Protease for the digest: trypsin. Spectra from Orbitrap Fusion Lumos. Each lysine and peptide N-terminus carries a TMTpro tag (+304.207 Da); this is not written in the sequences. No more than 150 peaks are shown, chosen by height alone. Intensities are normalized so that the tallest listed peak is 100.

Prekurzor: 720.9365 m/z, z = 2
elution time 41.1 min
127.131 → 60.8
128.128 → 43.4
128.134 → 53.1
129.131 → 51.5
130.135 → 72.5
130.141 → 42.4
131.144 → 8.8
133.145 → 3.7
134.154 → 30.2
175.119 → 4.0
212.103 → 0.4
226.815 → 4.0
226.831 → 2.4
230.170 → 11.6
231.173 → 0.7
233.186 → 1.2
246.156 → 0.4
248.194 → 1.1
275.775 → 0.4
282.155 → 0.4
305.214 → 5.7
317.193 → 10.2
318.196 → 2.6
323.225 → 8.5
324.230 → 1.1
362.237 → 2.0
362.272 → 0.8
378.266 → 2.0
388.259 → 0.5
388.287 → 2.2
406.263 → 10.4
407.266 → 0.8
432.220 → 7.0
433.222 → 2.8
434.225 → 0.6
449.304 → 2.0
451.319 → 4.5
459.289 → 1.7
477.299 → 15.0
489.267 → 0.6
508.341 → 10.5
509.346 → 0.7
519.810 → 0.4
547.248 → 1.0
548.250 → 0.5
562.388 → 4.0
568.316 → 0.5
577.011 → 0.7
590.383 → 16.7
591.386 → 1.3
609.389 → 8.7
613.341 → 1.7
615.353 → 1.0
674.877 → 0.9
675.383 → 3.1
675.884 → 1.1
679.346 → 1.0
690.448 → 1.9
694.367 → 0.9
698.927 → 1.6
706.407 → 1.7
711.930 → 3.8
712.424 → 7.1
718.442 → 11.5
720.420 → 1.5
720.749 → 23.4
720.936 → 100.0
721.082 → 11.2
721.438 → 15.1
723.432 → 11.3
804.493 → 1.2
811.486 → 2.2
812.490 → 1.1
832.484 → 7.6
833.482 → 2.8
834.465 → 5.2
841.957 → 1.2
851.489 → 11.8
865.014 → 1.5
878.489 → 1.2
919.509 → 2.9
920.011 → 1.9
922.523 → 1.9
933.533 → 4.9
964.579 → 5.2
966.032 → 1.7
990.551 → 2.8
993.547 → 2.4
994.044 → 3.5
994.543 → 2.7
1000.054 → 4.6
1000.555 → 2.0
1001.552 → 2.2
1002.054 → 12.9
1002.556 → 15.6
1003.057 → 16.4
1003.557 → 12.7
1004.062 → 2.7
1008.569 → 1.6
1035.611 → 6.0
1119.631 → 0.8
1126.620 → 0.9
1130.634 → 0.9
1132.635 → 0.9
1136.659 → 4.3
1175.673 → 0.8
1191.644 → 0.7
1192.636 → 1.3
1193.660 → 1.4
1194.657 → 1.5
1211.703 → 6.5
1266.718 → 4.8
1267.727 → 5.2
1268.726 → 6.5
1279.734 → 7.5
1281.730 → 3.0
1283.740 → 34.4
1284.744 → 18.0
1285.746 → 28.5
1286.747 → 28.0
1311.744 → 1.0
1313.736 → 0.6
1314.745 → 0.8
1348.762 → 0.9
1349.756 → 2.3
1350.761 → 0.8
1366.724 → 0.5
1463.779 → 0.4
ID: TAIQNTGK - firm, 99%
Calculated monoisotopic mass: 1439.8593 Da; Precursor mass error: -0.6 ppm; Matched intensity: 63%; Bonds covered: 7 of 7; Precursor neutral mass: 1439.858 Da
Peak identities:
reporter	127.131
reporter	128.128
reporter	128.134
reporter	129.131
reporter	130.135
reporter	130.141
reporter	131.144
reporter	133.145
reporter	134.154
cleaved tag	305.214
a1+	378.266
b1+	406.263
b1+ isotope	407.266
a2+	449.304
y1+	451.319
b2-H2O+	459.289
b2+	477.299
y2+	508.341
y2+ isotope	509.346
a3+	562.388
b3+	590.383
b3+ isotope	591.386
y3+	609.389
a4+	690.448
y4-NH3+	706.407
p-H2O++	711.930
p-NH3++	712.424
b4+	718.442
p++	720.936
p++ isotope	721.438
y4+	723.432
a5+	804.493
b5+	832.484
b5+ isotope	833.482
y5-NH3+	834.465
y5+	851.489
b6+	933.533
y6+	964.579
b7+	990.551
y7+	1035.611